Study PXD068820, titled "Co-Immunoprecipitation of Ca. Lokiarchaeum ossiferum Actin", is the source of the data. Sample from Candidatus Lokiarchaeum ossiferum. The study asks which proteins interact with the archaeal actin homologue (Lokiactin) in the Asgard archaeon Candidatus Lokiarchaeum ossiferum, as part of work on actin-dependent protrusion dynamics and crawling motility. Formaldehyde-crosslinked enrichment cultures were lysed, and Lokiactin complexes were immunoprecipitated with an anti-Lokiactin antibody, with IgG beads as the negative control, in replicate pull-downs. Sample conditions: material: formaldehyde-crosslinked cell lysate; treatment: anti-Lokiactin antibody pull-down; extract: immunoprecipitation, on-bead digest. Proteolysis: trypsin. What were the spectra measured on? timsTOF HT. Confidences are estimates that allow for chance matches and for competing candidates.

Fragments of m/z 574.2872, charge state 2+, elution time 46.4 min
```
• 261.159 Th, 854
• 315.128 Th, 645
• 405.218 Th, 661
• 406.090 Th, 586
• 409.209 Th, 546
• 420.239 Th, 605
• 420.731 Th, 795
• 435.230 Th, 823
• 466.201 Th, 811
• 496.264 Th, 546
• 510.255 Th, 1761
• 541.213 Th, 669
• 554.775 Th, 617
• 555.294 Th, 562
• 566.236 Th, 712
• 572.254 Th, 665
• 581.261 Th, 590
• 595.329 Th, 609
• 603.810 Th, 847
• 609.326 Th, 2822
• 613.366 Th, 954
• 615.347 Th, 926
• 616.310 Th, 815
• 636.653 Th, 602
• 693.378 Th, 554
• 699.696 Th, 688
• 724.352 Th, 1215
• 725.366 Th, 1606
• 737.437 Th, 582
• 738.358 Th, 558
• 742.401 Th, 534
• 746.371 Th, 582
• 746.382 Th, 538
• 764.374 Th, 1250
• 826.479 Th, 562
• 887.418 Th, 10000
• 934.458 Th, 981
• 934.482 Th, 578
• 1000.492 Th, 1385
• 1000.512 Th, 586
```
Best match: FLYDVSEFK
Assignment confidence: 0.99
PTMs: none
Chemical formula: C56H78N10O16
Theoretical neutral mass: 1146.5597 Da
Error: +0.1 ppm
Share of listed intensity explained: 44%
Backbone bonds with an ion: 5 of 8
Species: Candidatus Lokiarchaeum
Measured neutral mass: 1146.560 Da
Stretches of unproven order: S6-K9
Annotation:
  510.255 y_4
  609.326 y_5
  724.352 y_6
  887.418 y_7
  1000.492 y_8
  261.159 b_2
  405.218 y_3-H2O